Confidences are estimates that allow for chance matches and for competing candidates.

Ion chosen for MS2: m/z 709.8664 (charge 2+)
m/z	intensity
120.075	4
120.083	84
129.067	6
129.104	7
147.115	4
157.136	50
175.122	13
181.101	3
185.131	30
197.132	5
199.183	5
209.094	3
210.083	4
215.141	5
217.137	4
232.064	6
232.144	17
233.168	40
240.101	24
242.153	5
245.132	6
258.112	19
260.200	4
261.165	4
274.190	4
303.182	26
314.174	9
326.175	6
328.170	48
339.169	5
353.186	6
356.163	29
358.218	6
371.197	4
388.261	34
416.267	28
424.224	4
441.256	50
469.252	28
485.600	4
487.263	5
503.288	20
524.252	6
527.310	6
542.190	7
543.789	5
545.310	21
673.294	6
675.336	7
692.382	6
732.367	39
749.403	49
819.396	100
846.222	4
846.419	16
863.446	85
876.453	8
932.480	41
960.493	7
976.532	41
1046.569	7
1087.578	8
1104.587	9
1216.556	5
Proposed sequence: ALEQLNGFELAGR at M+1, probable
PTMs: none
Matched intensity: 48%
Bonds covered: 11 of 12
Neutral mass: 1417.718 Da (M+1 peak)
Residues the ladder does not order: A1-L2
Labelled peaks:
m/z 863.45: y8
m/z 120.08: F immonium
m/z 157.14: a2
m/z 749.40: y7
m/z 976.53: y9
m/z 185.13: b2
m/z 416.27: y4
m/z 303.18: y3
m/z 240.10: EQ-H2O internal
m/z 545.31: y5
m/z 258.11: EQ internal
m/z 232.14: y2
m/z 846.42: y8-NH3
m/z 175.12: y1
m/z 314.17: b3
m/z 1104.59: y10
m/z 129.07: AG internal
m/z 353.19: LEQ-H2O internal
m/z 692.38: y6
m/z 242.15: QL internal
m/z 371.20: LEQ internal
m/z 424.22: b4-H2O

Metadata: Taxon: Homo sapiens. Protease: trypsin. Precursor fragmentation: HCD.